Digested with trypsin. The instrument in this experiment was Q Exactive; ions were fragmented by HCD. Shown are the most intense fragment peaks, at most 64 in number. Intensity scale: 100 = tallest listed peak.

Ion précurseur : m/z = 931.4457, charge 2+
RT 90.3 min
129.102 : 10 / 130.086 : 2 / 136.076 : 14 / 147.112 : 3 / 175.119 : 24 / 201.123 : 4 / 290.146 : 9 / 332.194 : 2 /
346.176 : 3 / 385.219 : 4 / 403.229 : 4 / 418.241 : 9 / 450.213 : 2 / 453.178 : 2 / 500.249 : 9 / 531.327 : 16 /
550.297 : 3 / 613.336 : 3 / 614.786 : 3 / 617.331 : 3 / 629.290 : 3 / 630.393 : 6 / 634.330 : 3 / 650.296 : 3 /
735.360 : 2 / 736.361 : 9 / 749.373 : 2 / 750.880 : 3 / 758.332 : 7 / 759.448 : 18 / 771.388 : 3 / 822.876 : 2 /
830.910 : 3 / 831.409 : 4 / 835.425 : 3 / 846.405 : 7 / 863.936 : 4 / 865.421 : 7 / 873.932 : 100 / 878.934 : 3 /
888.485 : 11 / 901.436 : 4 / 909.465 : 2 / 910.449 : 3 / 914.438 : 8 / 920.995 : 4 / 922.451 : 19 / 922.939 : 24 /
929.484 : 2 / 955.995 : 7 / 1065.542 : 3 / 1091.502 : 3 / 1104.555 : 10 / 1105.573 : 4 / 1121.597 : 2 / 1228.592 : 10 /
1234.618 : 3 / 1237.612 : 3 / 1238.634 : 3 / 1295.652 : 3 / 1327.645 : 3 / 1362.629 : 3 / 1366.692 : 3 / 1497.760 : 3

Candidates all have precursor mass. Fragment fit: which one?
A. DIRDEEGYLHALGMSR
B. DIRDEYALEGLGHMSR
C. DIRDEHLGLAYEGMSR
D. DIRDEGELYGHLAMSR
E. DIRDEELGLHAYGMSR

The peptide is DIRDEEGYLHALGMSR (A). A count of matched b and y ions gives 15 for A, 7 for B, 8 for C, 9 for D and 10 for E.

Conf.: almost certain, 99%
Fragment ions:
y1	175.119
y4	450.213
y6	634.330
y7	771.388
y10	1104.555
y12	1362.629
y15++	873.932
b3	385.219
b4	500.249
b5	629.290
b6	758.332
b9	1091.502
b10++	614.786
b11++	650.296
b13++	735.360
y15-NH3++	865.421
a2	201.123
precursor-H2O++	922.451
precursor-NH3++	922.939
immonium Y	136.076